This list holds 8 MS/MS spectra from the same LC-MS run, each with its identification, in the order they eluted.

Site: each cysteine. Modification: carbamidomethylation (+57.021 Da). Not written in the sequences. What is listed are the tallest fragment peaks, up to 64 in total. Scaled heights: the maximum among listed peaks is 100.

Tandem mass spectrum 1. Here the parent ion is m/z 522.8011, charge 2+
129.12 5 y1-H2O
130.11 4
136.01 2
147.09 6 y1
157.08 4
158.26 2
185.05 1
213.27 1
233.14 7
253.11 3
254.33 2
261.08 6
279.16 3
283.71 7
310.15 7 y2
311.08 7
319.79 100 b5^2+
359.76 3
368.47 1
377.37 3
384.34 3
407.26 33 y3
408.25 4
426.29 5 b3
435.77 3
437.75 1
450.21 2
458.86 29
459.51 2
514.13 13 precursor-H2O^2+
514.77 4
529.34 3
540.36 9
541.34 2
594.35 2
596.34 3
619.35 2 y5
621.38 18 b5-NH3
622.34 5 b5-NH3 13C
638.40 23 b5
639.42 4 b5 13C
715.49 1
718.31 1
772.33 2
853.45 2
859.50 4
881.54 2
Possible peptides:
  LRRPDPYK | firm
Calculated monoisotopic mass: 1043.5876 Da; Precursor mass error: +0.0 ppm; Cleavages seen: 4 of 7; Protein match: Large ribosomal subunit protein uL6 (rplF, A0QSG4); Position in protein: 152-159

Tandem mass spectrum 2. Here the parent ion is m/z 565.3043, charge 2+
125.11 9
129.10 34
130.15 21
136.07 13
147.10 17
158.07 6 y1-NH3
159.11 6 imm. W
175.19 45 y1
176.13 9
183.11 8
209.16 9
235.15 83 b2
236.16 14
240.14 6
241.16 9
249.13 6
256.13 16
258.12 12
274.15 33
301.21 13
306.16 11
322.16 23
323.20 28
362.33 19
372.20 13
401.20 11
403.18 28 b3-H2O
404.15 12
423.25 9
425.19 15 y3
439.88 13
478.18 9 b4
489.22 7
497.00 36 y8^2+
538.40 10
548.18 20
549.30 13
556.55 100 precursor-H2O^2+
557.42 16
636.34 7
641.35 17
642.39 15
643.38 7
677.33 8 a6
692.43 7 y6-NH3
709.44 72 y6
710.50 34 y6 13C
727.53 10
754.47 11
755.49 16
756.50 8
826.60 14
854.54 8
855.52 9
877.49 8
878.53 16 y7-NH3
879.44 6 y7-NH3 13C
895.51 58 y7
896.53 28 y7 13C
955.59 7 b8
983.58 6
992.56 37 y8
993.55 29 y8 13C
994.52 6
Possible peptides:
  HPWGQVHLR | firm
Calculated monoisotopic mass: 1128.5941 Da; Precursor mass error: -0.0 ppm; Cleavages seen: 6 of 8; Protein match: Medium/long-chain-fatty-acid--[acyl-carrier-protein] ligase MbtM (mbtM, A0QUA1); Position in protein: 32-40

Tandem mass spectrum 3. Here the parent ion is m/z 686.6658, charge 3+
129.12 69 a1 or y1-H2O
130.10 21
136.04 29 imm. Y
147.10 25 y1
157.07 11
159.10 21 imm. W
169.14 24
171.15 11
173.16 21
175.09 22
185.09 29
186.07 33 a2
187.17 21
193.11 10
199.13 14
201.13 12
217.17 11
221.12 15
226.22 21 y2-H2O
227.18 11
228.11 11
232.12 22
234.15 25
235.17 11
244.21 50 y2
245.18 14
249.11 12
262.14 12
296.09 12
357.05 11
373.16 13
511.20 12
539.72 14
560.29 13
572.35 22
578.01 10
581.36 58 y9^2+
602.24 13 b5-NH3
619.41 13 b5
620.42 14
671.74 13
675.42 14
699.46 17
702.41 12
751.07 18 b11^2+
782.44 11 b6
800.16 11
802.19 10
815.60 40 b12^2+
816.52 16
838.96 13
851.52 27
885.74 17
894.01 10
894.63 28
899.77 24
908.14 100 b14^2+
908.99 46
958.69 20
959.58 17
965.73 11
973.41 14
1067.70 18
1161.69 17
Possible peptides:
  RGEYLYNFWRDEANPK | good
Calculated monoisotopic mass: 2056.9755 Da; Precursor mass error: +0.0 ppm; Cleavages seen: 7 of 15; Protein match: Prolyl oligopeptidase family protein (MSMEG_0899, A0QQW4); Position in protein: 63-78

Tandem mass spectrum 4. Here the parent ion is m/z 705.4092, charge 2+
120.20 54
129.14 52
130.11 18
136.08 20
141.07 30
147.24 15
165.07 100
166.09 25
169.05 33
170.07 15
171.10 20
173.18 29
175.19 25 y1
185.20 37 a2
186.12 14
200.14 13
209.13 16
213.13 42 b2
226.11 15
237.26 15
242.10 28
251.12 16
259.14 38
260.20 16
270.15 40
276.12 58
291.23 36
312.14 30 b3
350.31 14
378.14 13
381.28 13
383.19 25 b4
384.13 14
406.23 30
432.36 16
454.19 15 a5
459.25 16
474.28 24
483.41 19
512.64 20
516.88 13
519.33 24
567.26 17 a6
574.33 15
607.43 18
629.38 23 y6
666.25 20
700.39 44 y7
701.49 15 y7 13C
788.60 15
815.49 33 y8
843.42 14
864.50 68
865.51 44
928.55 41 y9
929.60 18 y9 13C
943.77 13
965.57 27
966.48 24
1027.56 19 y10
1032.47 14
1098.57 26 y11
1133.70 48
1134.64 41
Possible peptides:
  VLVAVLDAPQTAGR | firm
Calculated monoisotopic mass: 1408.8038 Da; Precursor mass error: +0.0 ppm; Cleavages seen: 8 of 13; Protein match: NAD dependent epimerase/dehydratase family protein (MSMEG_2941, A0QWH2); Position in protein: 187-200

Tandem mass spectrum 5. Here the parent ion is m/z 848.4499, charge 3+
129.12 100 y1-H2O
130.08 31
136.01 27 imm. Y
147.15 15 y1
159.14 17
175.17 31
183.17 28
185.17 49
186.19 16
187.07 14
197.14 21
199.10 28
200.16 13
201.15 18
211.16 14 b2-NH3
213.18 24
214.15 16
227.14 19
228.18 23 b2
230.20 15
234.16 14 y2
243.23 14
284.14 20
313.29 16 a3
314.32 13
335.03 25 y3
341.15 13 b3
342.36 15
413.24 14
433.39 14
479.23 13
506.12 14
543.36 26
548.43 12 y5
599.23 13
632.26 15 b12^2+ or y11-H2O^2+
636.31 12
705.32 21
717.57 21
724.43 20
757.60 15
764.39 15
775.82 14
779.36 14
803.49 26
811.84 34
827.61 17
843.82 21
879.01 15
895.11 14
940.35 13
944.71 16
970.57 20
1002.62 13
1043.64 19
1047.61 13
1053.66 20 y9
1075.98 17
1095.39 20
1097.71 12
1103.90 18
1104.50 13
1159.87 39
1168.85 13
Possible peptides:
  KVIVTVGELHGEDIDNYLNVTSK | good
Calculated monoisotopic mass: 2542.3279 Da; Precursor mass error: -0.0 ppm; Cleavages seen: 7 of 22; Protein match: alcohol dehydrogenase (MSMEG_5866, A0R4K5); Position in protein: 257-279

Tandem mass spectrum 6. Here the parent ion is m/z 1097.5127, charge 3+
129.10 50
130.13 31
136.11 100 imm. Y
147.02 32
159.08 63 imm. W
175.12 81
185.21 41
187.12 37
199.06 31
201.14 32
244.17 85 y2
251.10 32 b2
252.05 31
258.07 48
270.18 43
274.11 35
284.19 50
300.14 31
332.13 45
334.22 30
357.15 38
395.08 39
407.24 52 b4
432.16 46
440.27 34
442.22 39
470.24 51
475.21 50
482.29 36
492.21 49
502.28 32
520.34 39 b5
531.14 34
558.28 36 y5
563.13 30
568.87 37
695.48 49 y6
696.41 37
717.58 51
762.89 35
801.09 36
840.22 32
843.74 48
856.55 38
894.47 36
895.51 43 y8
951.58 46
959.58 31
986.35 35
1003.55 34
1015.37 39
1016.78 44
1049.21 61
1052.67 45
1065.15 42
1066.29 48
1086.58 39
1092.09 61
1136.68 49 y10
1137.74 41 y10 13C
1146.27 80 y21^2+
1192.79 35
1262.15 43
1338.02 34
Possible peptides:
  YSVGIYSTEPADWVADNSAQLQAEHDAQPK | good
Calculated monoisotopic mass: 3289.5164 Da; Precursor mass error: -0.0 ppm; Cleavages seen: 9 of 29; Protein match: Acetyl-CoA acetyltransferase (MSMEI_5369, I7FKH8); Position in protein: 402-431

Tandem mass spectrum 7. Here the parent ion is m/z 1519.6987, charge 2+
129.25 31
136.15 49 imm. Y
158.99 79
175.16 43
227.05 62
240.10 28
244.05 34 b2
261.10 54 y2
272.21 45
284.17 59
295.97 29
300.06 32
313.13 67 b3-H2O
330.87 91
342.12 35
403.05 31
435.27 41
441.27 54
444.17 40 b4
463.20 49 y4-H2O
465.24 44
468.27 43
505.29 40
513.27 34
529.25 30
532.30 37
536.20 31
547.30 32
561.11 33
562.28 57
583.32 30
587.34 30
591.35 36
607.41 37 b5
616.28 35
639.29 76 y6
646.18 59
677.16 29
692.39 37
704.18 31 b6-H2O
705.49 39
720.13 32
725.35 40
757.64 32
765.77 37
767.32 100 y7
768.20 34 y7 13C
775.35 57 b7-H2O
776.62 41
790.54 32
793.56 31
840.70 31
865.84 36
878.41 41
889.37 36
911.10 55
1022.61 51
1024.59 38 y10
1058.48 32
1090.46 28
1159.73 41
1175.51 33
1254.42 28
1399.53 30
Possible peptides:
  WGSLYDALYGTDVISEEDGAEKGTGYNK | good
Calculated monoisotopic mass: 3037.3829 Da; Precursor mass error: -0.0 ppm; Cleavages seen: 7 of 27; Protein match: Malate synthase G (glcB, I7FMS9); Position in protein: 135-162

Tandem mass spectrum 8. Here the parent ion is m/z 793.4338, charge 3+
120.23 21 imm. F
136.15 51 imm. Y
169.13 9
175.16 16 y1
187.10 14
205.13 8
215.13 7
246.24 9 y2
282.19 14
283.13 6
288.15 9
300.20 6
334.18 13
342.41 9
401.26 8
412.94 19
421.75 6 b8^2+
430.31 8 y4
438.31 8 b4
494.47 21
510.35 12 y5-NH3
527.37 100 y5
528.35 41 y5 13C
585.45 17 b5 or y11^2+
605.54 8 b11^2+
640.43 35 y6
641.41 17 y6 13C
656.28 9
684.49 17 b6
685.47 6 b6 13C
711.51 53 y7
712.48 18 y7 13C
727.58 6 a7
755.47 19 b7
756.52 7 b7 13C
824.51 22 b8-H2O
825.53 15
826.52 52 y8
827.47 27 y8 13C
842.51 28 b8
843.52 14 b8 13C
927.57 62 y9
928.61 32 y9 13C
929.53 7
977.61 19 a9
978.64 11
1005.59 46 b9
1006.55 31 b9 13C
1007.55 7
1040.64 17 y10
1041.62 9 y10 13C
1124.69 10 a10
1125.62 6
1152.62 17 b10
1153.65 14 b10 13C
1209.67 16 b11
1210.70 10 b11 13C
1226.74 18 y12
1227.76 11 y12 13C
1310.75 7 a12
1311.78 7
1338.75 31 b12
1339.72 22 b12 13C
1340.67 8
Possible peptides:
  RPALFVASYFGELTDALPALAR | firm
Calculated monoisotopic mass: 2377.2794 Da; Precursor mass error: +0.1 ppm; Cleavages seen: 16 of 21; Protein match: 5-methyltetrahydropteroyltriglutamate--homocysteine methyltransferase (metE, A0R6Q9); Position in protein: 250-271

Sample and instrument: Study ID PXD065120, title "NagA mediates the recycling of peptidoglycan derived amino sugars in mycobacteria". Origin (species): Mycolicibacterium smegmatis. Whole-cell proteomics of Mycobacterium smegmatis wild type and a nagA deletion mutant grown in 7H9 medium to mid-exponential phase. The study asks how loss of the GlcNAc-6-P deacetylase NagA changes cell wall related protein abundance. Conditions of this sample: material: whole cells; medium: Middlebrook 7H9; time: mid-exponential phase (OD600 0.8); genotype: wild type. Enzyme: trypsin. The peptides were measured on Orbitrap Fusion. Fragment tolerance: 0.5 m/z.